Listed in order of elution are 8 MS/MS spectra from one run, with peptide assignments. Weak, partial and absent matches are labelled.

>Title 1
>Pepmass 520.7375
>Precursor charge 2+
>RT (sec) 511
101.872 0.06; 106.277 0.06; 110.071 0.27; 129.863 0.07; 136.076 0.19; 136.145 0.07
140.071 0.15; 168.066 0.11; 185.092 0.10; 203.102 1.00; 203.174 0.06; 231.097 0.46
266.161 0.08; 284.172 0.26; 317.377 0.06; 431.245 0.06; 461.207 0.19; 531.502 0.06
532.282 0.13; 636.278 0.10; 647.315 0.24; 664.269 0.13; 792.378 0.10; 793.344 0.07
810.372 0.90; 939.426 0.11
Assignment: TEYDTFHK (0.99)
Annotated peaks: 284.172 [y2], 431.245 [y3], 532.282 [y4], 647.315 [y5], 810.372 [y6], 939.426 [y7], 231.097 [b2], 266.161 [y2-H2O], 792.378 [y6-H2O], 793.344 [y6-NH3], 461.207 [y7-H2O++], 203.102 [a2], 110.071 [H immonium], 136.076 [Y immonium]

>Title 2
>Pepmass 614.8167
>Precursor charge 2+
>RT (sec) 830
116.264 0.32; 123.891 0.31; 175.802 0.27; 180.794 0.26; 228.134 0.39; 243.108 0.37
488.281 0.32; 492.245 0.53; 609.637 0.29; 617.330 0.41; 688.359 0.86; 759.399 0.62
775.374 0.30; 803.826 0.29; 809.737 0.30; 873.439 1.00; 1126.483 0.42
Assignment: LNQNAAEALER (0.99)
Annotated peaks: 488.281 [y4], 617.330 [y5], 688.359 [y6], 759.399 [y7], 873.439 [y8], 228.134 [b2], 492.245 [y9-H2O++], 243.108 [int(NQ)]

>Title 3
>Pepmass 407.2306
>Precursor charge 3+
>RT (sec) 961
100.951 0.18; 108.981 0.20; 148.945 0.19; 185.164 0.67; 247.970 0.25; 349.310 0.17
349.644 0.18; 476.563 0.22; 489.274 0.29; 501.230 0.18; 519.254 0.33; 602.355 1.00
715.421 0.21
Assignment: KVNFLVENTR (0.90)
Annotated peaks: 519.254 [y4], 489.274 [b4], 602.355 [b5]

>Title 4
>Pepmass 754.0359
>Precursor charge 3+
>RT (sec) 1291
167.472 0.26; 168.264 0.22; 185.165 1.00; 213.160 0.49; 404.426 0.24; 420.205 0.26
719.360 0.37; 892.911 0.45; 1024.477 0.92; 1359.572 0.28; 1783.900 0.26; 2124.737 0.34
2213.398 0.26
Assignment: LVTYNDYQSKESLDLASGEK (0.60)
Annotated peaks: 420.205 [y4], 719.360 [y7], 1024.477 [y18++], 213.160 [b2], 185.165 [a2]

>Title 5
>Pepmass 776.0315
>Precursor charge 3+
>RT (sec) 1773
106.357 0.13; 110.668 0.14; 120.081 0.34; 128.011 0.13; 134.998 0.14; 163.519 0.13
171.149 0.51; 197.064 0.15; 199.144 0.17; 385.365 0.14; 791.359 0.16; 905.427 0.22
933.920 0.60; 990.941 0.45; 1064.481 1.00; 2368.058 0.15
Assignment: VVFNGNNYSEEWVQEAERR (0.90)
Annotated peaks: 791.359 [y12++], 933.920 [y15++], 990.941 [y16++], 1064.481 [y17++], 199.144 [b2], 171.149 [a2], 120.081 [F immonium]

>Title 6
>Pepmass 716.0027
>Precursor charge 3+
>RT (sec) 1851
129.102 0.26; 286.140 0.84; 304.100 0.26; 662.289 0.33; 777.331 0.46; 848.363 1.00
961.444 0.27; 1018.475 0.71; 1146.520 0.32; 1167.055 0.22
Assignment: ADVVGDMVNVQGLADAEDEAK (0.90)
Annotated peaks: 662.289 [y6], 777.331 [y7], 848.363 [y8], 961.444 [y9], 1018.475 [y10], 1146.520 [y11], 286.140 [b3], 129.102 [y1-H2O]

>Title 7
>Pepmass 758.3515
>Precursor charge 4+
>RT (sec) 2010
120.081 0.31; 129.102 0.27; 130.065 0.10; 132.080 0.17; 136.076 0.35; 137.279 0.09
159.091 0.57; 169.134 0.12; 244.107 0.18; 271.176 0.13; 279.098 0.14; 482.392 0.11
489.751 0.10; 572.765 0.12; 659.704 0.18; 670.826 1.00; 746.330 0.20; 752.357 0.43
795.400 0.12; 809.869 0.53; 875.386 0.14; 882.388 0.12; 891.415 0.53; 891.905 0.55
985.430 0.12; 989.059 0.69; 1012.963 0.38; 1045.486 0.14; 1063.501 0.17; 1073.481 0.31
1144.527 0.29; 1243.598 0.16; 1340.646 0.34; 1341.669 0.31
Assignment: EKTGAGSDFLGWYDYPVAYDKEEYAR (0.90)
Annotated peaks: 795.400 [y6], 1073.481 [y8], 1144.527 [y9], 572.765 [y9++], 1243.598 [y10], 1340.646 [y11], 670.826 [y11++], 752.357 [y12++], 809.869 [y13++], 891.415 [y14++], 1012.963 [y16++], 746.330 [b8], 1063.501 [b11], 882.388 [y14-H2O++], 875.386 [b9-H2O], 1045.486 [b11-H2O], 244.107 [int(GW)], 279.098 [int(YD)], 120.081 [F immonium], 136.076 [Y immonium], 159.091 [W immonium]

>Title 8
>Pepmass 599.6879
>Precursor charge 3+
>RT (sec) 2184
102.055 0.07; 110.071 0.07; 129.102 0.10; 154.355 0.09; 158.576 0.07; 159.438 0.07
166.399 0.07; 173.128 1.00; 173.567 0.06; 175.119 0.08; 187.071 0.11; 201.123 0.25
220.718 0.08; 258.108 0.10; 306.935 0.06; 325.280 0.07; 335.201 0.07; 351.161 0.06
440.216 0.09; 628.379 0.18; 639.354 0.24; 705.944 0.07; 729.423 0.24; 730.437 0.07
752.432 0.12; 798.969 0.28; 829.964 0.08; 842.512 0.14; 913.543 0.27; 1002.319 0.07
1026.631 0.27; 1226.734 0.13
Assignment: SLGEALSILALTPNKAAK (0.90)
Annotated peaks: 628.379 [y6], 729.423 [y7], 842.512 [y8], 913.543 [y9], 1026.631 [y10], 1226.734 [y12], 705.944 [y14++], 798.969 [y16++], 201.123 [b2], 129.102 [y1-H2O], 440.216 [b5-H2O], 173.128 [a2], 187.071 [int(GE)], 258.108 [int(GEA)], 102.055 [E immonium]

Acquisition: organism=Eubacterium maltosivorans. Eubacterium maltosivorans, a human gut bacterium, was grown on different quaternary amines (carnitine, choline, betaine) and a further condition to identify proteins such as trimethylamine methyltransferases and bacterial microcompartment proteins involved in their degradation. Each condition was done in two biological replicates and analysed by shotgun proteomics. Recorded for this sample: material: cells; medium: basal medium with 2.5 g/L peptone and 2.5 g/L yeast extract; time: late exponential phase. For digestion, trypsin was used. MS/MS on Orbitrap Exploris 480, fragmentation by HCD.